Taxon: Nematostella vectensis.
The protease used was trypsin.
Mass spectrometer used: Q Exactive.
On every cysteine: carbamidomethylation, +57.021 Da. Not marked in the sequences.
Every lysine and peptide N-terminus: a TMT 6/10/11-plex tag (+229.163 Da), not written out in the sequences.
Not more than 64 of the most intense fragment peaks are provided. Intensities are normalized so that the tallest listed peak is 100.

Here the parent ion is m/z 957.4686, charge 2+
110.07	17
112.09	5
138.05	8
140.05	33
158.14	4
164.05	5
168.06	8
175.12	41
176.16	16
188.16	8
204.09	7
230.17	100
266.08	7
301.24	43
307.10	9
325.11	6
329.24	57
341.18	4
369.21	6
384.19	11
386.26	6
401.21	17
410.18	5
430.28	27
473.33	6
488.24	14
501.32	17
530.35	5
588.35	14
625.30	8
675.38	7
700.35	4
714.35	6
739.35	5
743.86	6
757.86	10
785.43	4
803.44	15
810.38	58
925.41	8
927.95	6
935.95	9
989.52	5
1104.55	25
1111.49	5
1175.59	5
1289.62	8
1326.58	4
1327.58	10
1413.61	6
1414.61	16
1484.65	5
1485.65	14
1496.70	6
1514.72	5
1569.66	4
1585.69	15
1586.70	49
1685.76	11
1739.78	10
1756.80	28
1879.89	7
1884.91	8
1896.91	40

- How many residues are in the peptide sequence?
  The peptide has 15 residues.

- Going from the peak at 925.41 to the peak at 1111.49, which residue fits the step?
  It works out to 186.08, which fits tryptophan (W) (residue mass 186.08).

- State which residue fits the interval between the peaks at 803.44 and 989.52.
  The match is tryptophan (W): gap 186.08, residue mass 186.08.

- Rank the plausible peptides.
  VTASSQWDANHSPER
How sure: 0.99
Next best: none in contention

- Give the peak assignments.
  imm H: 110.07
imm R-NH3: 112.09
y1: 175.12
whole tag: 230.17
a1: 301.24
b1: 329.24
y3-NH3: 384.19
y3: 401.21
internal ANHS: 410.18
b2: 430.28
a3: 473.33
y4: 488.24
b3: 501.32
b4: 588.35
y5: 625.30
b5: 675.38
y6: 739.35
b6-H2O: 785.43
b6: 803.44
y7: 810.38
y8: 925.41
b7: 989.52
b8: 1104.55
y9: 1111.49
b9: 1175.59
b10: 1289.62
y11: 1326.58
y12: 1413.61
y13: 1484.65
b12-NH3: 1496.70
y14: 1585.69

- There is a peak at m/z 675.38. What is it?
  The peak at m/z 675.38 belongs to b5, i.e. the first 5 residues (VTASS), charge 1+.

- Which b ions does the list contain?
  b1, b2, b3, b4, b5, b6, b7, b8, b9 and b10.

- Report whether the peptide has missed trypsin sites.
  Missed cleavages: none.

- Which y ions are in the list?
  y1, y3, y4, y5, y6, y7, y8, y9, y11, y12, y13 and y14.